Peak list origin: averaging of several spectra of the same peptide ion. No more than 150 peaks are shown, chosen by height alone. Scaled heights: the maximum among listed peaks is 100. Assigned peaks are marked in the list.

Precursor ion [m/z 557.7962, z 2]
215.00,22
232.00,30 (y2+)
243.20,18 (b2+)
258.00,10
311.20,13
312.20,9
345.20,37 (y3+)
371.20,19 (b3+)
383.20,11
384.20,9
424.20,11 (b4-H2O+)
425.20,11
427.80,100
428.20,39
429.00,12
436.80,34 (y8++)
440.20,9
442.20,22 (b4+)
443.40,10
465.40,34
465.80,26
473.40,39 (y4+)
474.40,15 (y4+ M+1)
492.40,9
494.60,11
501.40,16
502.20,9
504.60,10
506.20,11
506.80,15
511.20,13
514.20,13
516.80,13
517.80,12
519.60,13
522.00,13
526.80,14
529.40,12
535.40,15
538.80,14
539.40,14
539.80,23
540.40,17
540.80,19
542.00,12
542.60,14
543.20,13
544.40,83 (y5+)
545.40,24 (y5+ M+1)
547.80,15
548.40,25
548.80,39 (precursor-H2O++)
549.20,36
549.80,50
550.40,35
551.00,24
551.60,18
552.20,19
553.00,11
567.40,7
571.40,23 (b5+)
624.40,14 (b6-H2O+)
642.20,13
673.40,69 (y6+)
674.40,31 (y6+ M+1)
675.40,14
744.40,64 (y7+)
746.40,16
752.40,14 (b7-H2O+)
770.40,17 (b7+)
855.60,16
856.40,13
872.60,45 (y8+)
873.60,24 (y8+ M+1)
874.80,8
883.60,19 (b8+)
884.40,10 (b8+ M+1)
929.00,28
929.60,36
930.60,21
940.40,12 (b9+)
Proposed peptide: LEQAEAQLGR 0.99
Modifications: none | Molecular formula: C46H79N15O17 | Calculated mass: 1113.5778 Da | Share of listed intensity explained: 41% | Backbone bonds with an ion: 8 of 9 | Protein: COP9 signalosome complex subunit 5 (cops5, Q6PC30) | Residues: 271-280 | Residues the ladder does not order: L1-E2

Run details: Species of origin: Danio rerio. The fragmentation method was CID. Expect fragment mass errors of up to 0.5 m/z.